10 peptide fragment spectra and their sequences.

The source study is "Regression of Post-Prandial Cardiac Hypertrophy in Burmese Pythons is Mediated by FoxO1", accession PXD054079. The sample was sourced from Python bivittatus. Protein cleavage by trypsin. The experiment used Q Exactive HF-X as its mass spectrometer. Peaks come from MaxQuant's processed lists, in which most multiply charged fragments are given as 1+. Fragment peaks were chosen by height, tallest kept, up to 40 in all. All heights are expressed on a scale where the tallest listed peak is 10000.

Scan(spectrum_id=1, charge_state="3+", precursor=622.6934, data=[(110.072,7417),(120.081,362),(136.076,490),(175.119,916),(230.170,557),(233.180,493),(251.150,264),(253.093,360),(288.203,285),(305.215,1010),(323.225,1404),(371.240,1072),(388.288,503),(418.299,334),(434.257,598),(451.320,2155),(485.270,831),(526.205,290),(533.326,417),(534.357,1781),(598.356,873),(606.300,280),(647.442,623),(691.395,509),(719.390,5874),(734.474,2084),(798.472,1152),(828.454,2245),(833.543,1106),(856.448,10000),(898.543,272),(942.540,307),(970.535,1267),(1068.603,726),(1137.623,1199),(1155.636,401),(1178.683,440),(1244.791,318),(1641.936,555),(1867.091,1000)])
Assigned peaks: {"451.320": "y(1) +K(+304.21)", "598.356": "y(2) +M(+15.99)", "798.472": "y(4) +SI", "434.257": "b(1) +(+304.21)-E", "533.326": "b(2) +V", "719.390": "b(4) +GE", "856.448": "b(5) +H", "485.270": "b(6)²⁺ +L", "1068.603": "b(7) +V", "1155.636": "b(8) +S", "534.357": "y(2)-CH4SO", "647.442": "y(3)-CH4SO", "734.474": "y(4)-CH4SO", "833.543": "y(5)-CH4SO", "1137.623": "b(8)-H2O", "691.395": "a(4)", "828.454": "a(5)", "251.150": "internal HL", "110.072": "immonium H", "305.215": "whole tag"}
Call: (+304.21)-EVGEHLVSIM(+15.99)K(+304.21) (confidence 0.99)
Matched intensity: 78%
Protein match: Filamin-B isoform X1 (FLNB, A0A9F2NB81)
Protein's organism: Python bivittatus
Observed mass: 1865.058 Da
Stretches of unproven order: G3-E4

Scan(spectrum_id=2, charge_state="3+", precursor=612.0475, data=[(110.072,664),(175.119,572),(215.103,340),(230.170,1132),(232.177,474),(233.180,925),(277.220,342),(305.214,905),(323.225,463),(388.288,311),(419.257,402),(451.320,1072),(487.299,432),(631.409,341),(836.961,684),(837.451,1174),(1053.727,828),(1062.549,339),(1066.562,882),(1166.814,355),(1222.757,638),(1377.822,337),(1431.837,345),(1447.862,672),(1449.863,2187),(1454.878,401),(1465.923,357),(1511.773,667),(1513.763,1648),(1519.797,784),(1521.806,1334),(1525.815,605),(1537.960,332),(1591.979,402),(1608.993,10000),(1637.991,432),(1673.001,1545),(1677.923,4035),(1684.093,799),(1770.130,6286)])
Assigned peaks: {"451.320": "y(1) +K(+304.21)", "1053.727": "y(4) +GLK(+304.21)", "1166.814": "y(5) +I", "305.214": "whole tag"}
Call: (+304.21)-M(+15.99)ESIGLK(+304.21)K(+304.21) (confidence 0.90)
Matched intensity: 7%
Protein match: PRA1 family protein (ARL6IP5, A0A9F2WI14)
Protein's organism: Python bivittatus
Observed mass: 1833.121 Da
Stretches of unproven order: M1-S3, G5-K7

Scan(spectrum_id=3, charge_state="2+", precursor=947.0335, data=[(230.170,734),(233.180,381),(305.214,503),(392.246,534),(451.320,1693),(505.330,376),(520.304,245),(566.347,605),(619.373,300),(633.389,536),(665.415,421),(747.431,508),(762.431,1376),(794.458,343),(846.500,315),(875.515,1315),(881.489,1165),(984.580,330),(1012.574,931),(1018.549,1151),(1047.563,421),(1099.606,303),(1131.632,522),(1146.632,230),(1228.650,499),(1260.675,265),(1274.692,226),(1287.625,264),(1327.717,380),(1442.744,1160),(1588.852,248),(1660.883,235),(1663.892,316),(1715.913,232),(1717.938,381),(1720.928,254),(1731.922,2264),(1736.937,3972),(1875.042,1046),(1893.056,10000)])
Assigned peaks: {"451.320": "y(1) +K(+304.21)", "566.347": "y(2) +D", "665.415": "y(3) +V", "794.458": "y(4) +E", "881.489": "y(5) +S", "1018.549": "y(6) +H", "1131.632": "y(7) +L", "1260.675": "y(8) +E", "392.246": "b(1) +(+304.21)-S", "505.330": "b(2) +L", "633.389": "b(3) +Q", "762.431": "b(4) +E", "875.515": "b(5) +L", "1012.574": "b(6) +H", "1099.606": "b(7) +S", "1228.650": "b(8) +E", "1327.717": "b(9) +V", "1442.744": "b(10) +D", "984.580": "a(6)", "1893.056": "p", "305.214": "whole tag"}
Call: (+304.21)-SLQELHSEVDK(+304.21) (confidence 0.99)
Matched intensity: 66%
Protein match: Laminin subunit alpha-2 (LAMA2, A0A9F5ICV6)
Protein's organism: Python bivittatus
Observed mass: 1892.052 Da
Stretches of unproven order: none

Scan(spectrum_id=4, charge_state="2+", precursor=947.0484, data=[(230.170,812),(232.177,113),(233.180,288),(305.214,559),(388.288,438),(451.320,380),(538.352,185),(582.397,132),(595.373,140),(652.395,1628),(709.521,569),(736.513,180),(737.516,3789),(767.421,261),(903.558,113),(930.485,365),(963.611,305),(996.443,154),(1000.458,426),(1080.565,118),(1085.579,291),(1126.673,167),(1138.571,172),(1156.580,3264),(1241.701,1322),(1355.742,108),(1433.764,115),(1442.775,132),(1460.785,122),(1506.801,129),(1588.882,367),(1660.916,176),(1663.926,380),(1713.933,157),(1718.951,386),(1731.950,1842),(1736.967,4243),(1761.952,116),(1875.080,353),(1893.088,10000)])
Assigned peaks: {"451.320": "y(1) +K(+304.21)", "538.352": "y(2) +S", "595.373": "y(3) +G", "652.395": "y(4) +G", "767.421": "y(5) +D", "930.485": "y(6) +Y", "1156.580": "y(8) +PE", "737.516": "b(1) +(+304.21)-K(+304.21)", "963.611": "b(3) +PE", "1126.673": "b(4) +Y", "1241.701": "b(5) +D", "1355.742": "b(7) +GG", "1442.775": "b(8) +S", "1138.571": "y(8)-H2O", "709.521": "a(1)", "1893.088": "p", "305.214": "whole tag"}
Call: (+304.21)-K(+304.21)PEYDGGSK(+304.21) (confidence 0.99)
Matched intensity: 67%
Protein match: Titin (TTN, A0A9F5I8Y1)
Protein's organism: Python bivittatus
Observed mass: 1892.082 Da
Stretches of unproven order: P2-E3

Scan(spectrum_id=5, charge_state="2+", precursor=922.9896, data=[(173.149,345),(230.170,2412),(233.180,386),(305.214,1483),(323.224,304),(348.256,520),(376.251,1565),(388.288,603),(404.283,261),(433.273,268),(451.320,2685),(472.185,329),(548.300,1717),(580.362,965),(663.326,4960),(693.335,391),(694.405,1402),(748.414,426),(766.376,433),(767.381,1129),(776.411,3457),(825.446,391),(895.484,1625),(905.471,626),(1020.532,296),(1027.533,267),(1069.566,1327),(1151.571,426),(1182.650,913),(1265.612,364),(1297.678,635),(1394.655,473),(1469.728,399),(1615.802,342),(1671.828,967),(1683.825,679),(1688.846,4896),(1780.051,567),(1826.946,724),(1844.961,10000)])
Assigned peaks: {"451.320": "y(1) +K(+304.21)", "580.362": "y(2) +E", "694.405": "y(3) +N", "825.446": "y(4) +M", "1069.566": "y(6) +FP", "1182.650": "y(7) +L", "1297.678": "y(8) +D", "1469.728": "y(10) +GD", "376.251": "b(1) +(+304.21)-A", "433.273": "b(2) +G", "548.300": "b(3) +D", "663.326": "b(4) +D", "776.411": "b(5) +L", "1020.532": "b(7) +FP", "1151.571": "b(8) +M", "1265.612": "b(9) +N", "1394.655": "b(10) +E", "905.471": "b(6)-H2O", "348.256": "a(1)", "748.414": "a(5)", "1844.961": "p", "472.185": "internal PMNE", "305.214": "whole tag"}
Call: (+304.21)-AGDDLFPMNEK(+304.21) (confidence 0.99)
Matched intensity: 69%
Protein match: aldose reductase (LOC103050065, A0A9F2QV28)
Protein's organism: Python bivittatus
Observed mass: 1843.965 Da
Stretches of unproven order: F6-P7

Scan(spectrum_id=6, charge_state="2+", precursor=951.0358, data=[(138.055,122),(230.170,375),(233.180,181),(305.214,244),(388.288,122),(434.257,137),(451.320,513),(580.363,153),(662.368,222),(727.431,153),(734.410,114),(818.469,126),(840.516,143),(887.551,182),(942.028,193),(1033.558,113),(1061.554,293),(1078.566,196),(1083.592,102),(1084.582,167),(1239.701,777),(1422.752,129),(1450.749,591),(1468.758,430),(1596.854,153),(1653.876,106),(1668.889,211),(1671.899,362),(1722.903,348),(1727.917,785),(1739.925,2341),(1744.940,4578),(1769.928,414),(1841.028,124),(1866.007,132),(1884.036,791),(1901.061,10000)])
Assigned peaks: {"451.320": "y(1) +K(+304.21)", "580.363": "y(2) +E", "727.431": "y(3) +F", "840.516": "y(4) +L", "1083.592": "y(6) +NE", "1239.701": "y(7) +R", "734.410": "y(9)²⁺ +LD", "434.257": "b(1) +(+304.21)-E", "662.368": "b(3) +LD", "818.469": "b(4) +R", "1061.554": "b(6) +NE", "1450.749": "b(9) +LFE", "1033.558": "a(6)", "1422.752": "a(9)", "942.028": "p-H2O²⁺", "1901.061": "p", "305.214": "whole tag"}
Call: (+304.21)-ELDRNELFEK(+304.21) (confidence 0.90)
Matched intensity: 54%
Protein match: Dynamin-like GTPase OPA1, mitochondrial (OPA1, A0A9F5N2A1)
Protein's organism: Python bivittatus
Observed mass: 1900.057 Da
Stretches of unproven order: L2-D3, N5-E6

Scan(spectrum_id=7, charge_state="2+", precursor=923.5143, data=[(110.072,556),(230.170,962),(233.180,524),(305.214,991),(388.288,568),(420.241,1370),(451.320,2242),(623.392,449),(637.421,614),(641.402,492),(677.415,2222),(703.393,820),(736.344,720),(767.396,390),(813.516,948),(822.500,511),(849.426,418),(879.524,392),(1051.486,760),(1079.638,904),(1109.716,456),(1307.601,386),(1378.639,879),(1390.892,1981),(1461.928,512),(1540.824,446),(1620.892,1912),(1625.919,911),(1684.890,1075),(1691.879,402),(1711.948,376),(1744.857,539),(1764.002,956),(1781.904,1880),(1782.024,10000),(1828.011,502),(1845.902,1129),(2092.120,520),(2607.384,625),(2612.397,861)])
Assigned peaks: {"451.320": "y(1) +K(+304.21)", "637.421": "y(3) +SV", "822.500": "y(5) +NA", "1079.638": "y(8) +GSL", "767.396": "b(4)", "703.393": "b(4)-CH4SO", "305.214": "whole tag"}
Call: (+304.21)-M(+15.99)LSDGSLNASVK(+304.21) (confidence 0.90)
Matched intensity: 15%
Protein match: Vacuolar protein sorting-associated protein 13A isoform X1 (VPS13A, A0A9F2R6T9)
Protein's organism: Python bivittatus
Observed mass: 1845.014 Da
Stretches of unproven order: M1-D4, G5-L7, N8-A9, S10-V11

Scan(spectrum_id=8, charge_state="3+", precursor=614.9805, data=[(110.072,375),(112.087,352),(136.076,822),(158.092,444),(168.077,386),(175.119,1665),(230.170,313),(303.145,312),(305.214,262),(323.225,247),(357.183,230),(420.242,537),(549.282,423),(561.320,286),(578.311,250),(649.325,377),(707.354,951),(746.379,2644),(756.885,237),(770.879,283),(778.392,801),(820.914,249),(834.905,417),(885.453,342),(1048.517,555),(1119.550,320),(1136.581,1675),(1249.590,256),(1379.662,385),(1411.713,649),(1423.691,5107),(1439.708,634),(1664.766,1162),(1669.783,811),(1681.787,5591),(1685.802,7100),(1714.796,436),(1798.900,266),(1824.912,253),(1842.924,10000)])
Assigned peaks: {"175.119": "y(1) +R", "649.325": "y(6)", "746.379": "y(7) +P", "1136.581": "y(10) +AYR", "1423.691": "y(13) +GTE", "420.242": "b(1) +(+304.21)-D", "578.311": "b(3) +GT", "707.354": "b(4) +E", "778.392": "b(5) +A", "549.282": "b(7)²⁺ +YR", "1439.708": "b(11)", "770.879": "b(12)²⁺ +T", "834.905": "b(13)²⁺ +Q", "158.092": "y(1)-NH3", "885.453": "y(8)-NH3", "1048.517": "y(9)-NH3", "1119.550": "y(10)-NH3", "1411.713": "a(11)", "1842.924": "p", "112.087": "immonium R-NH3", "136.076": "immonium Y", "305.214": "whole tag"}
Call: (+304.21)-DGTEAYRPSSATQR (confidence 0.99)
Matched intensity: 61%
Protein match: non-specific serine/threonine protein kinase (MARK1, A0A9F2R569)
Protein's organism: Python bivittatus
Observed mass: 1841.920 Da
Stretches of unproven order: G2-T3, Y6-R7, S9-A11

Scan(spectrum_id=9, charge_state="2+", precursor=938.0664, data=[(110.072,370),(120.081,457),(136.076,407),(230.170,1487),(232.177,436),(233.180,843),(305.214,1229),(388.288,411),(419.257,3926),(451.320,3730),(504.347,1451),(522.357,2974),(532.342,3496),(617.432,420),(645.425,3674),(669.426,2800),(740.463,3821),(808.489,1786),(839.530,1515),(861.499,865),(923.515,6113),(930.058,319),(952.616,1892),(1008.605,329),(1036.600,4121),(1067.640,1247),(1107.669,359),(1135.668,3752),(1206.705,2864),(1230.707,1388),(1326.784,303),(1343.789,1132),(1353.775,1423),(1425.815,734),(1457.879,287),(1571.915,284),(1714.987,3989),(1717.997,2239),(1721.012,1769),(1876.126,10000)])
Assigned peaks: {"451.320": "y(1) +K(+304.21)", "522.357": "y(2) +A", "669.426": "y(3) +F", "740.463": "y(4) +A", "839.530": "y(5) +V", "952.616": "y(6) +L", "1067.640": "y(7) +D", "1230.707": "y(8) +Y", "1343.789": "y(9) +L", "419.257": "b(1) +(+304.21)-N", "532.342": "b(2) +I", "645.425": "b(3) +L", "808.489": "b(4) +Y", "923.515": "b(5) +D", "1036.600": "b(6) +L", "1135.668": "b(7) +V", "1206.705": "b(8) +A", "1353.775": "b(9) +F", "504.347": "a(2)", "617.432": "a(3)", "1008.605": "a(6)", "1107.669": "a(7)", "120.081": "immonium F", "136.076": "immonium Y", "305.214": "whole tag"}
Call: (+304.21)-NILYDLVAFAK(+304.21) (confidence 0.99)
Matched intensity: 70%
Protein match: DnaJ homolog subfamily C member 10 (DNAJC10, A0A9F2MX19)
Protein's organism: Python bivittatus
Observed mass: 1874.118 Da
Stretches of unproven order: none

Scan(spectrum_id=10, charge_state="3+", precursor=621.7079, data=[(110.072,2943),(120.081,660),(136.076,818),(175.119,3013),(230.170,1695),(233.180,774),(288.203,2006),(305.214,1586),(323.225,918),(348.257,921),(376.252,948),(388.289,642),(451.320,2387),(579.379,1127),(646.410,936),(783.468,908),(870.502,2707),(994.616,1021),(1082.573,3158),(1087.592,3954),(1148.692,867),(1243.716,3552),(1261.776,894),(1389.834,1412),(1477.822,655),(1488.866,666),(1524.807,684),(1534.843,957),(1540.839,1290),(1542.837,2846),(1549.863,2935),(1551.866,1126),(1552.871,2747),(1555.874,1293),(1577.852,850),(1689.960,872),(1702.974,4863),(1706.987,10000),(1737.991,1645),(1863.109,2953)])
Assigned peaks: {"175.119": "y(1) +R", "376.252": "b(1) +(+304.21)-A", "994.616": "b(4) +GK(+304.21)E", "1148.692": "b(6) +PG", "1261.776": "b(7) +L", "1389.834": "b(8) +Q", "348.257": "a(1)", "1863.109": "p", "305.214": "whole tag"}
Call: (+304.21)-AGK(+304.21)EPGLQIWR (confidence 0.90)
Matched intensity: 18%
Observed mass: 1862.102 Da
Stretches of unproven order: G2-E4, P5-G6, I9-W10